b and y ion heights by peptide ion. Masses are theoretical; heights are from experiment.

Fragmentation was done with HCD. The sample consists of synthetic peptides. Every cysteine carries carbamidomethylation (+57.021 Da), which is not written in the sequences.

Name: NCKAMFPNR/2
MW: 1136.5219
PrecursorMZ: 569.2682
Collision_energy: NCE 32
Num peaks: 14
175.119 10 y1+
275.081 32 b2+
289.162 2 y2+
386.215 28 y3+
403.176 5 b3+
432.231 19 y7++
474.213 13 b4+
512.247 23 y8++
533.283 31 y4+
605.253 5 b5+
664.324 54 y5+
735.361 100 y6+
752.322 3 b6+
863.456 45 y7+

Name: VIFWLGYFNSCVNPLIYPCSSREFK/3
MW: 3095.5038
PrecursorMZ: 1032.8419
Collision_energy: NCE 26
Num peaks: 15
213.160 72 b2+
360.228 66 b3+
505.740 38 y8++
546.307 79 b4+
587.271 59 y9++
805.903 23 y13++
978.969 29 y16++
1010.472 84 y8+
1109.525 38 y18++
1173.536 71 y9+
1191.056 43 y19++
1219.567 100 y20++
1276.109 37 y21++
1286.620 21 y10+
1610.800 25 y13+

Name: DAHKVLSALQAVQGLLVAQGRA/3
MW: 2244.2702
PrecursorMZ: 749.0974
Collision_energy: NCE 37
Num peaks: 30
187.071 4 b2+
246.156 3 y2+
303.178 15 y3+
324.130 23 b3+
411.727 9 b8++
431.236 27 y4+
452.225 15 b4+
468.269 13 b9++
502.273 71 y5+
532.298 34 b10++
551.294 22 b5+
567.817 31 b11++
601.342 67 y6+
617.351 4 b12++
664.378 16 b6+
681.380 5 b13++
709.891 10 b14++
714.426 67 y7+
751.410 10 b7+
822.447 21 b8+
827.510 22 y8+
872.509 3 b17++
884.531 100 y9+
935.531 19 b9+
1012.590 80 y10+
1063.589 7 b10+
1111.658 19 y11+
1134.627 10 b11+
1182.695 15 y12+
1233.695 4 b12+

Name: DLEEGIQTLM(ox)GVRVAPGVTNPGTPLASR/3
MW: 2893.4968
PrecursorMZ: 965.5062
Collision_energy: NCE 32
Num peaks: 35
175.119 19 y1+
229.118 78 b2+
262.151 4 y2+
272.166 5 y5++
333.188 6 y3+
358.161 41 b3+
399.727 14 y8++
446.272 2 y4+
487.203 12 b4+
543.325 39 y5+
544.225 44 b5+
633.844 21 y13++
644.373 9 y6+
657.309 16 b6+
701.394 12 y7+
785.368 4 b7+
796.947 29 y16++
798.447 100 y8+
846.481 7 y17++
874.992 23 y18++
886.415 6 b8+
912.490 24 y9+
948.510 18 y19++
1005.052 12 y20++
1013.537 30 y10+
1055.576 24 y21++
1112.606 7 y11+
1119.605 34 y22++
1169.627 9 y12+
1176.147 4 y23++
1204.658 15 y24++
1266.680 60 y13+
1269.179 7 y25++
1337.717 6 y14+
1628.831 8 b15+

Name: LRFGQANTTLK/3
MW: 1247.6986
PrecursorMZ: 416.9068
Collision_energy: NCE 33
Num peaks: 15
147.113 100 y1+
237.645 2 b4++
260.197 64 y2+
270.192 42 b2+
301.674 4 b5++
361.245 27 y3+
394.214 2 b7++
462.292 34 y4+
474.282 53 b4+
490.264 3 y9++
576.335 37 y5+
602.341 73 b5+
647.372 33 y6+
673.378 21 b6+
787.421 7 b7+

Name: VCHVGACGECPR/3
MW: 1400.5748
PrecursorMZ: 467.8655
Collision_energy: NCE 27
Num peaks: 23
175.119 9 y1+
216.605 7 y3++
272.172 21 y2+
277.131 4 b5++
312.650 5 b6++
389.652 30 y6++
392.665 8 b7++
397.165 26 b3+
432.202 52 y3+
485.697 5 b9++
496.234 10 b4+
503.216 6 y9++
553.255 12 b5+
561.245 20 y4+
571.745 9 y10++
618.266 100 y5+
624.292 44 b6+
651.760 50 y11++
778.297 22 y6+
784.323 7 b7+
841.344 4 b8+
906.356 10 y8+
1005.424 6 y9+

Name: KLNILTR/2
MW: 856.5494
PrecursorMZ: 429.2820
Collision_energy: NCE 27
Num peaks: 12
175.119 7 y1+
242.186 7 b2+
276.167 4 y2+
356.229 2 b3+
365.235 1 y6++
389.251 18 y3+
469.313 3 b4+
502.335 15 y4+
582.397 1 b5+
616.378 100 y5+
683.445 1 b6+
729.462 83 y6+

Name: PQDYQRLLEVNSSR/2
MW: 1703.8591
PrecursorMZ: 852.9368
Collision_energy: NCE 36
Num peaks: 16
175.119 49 y1+
226.119 27 b2+
341.146 27 b3+
463.226 5 y4+
504.209 5 b4+
562.294 30 y5+
572.293 7 b9++
682.868 100 y11++
691.337 15 y6+
740.381 7 y12++
788.369 7 b6+
804.410 26 y13++
804.421 26 y7+
917.505 25 y8+
1143.579 23 b9+
1242.648 6 b10+

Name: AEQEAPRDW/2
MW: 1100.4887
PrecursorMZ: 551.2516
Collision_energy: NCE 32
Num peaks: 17
201.087 30 b2+
205.097 4 y1+
287.143 10 y4++
320.124 2 y2+
322.661 5 y5++
329.146 17 b3+
451.212 3 y7++
458.188 6 b4+
476.225 8 y3+
529.225 2 b5+
573.278 100 y4+
644.315 65 y5+
773.358 60 y6+
782.379 1 b7+
897.406 2 b8+
901.416 42 y7+
1030.459 1 y8+

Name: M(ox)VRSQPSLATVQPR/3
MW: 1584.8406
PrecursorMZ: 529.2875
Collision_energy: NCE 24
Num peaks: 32
175.119 2 y1+
247.111 1 b2+
250.153 3 y4++
272.172 12 y2+
300.677 7 y5++
309.655 9 b5++
336.195 7 y6++
358.181 8 b6++
392.737 3 y7++
400.230 24 y3+
401.697 43 b7++
403.212 1 b3+
458.239 22 b8++
484.780 17 y9++
490.244 1 b4+
493.758 29 b9++
499.299 36 y4+
544.282 11 b10++
593.816 1 b11++
600.346 79 y5+
618.303 51 b5+
657.845 1 b12++
670.376 2 y12++
671.383 100 y6+
784.468 33 y7+
802.388 28 b7+
871.500 6 y8+
915.472 14 b8+
968.552 3 y9+
986.509 6 b9+
1087.556 1 b10+
1186.625 1 b11+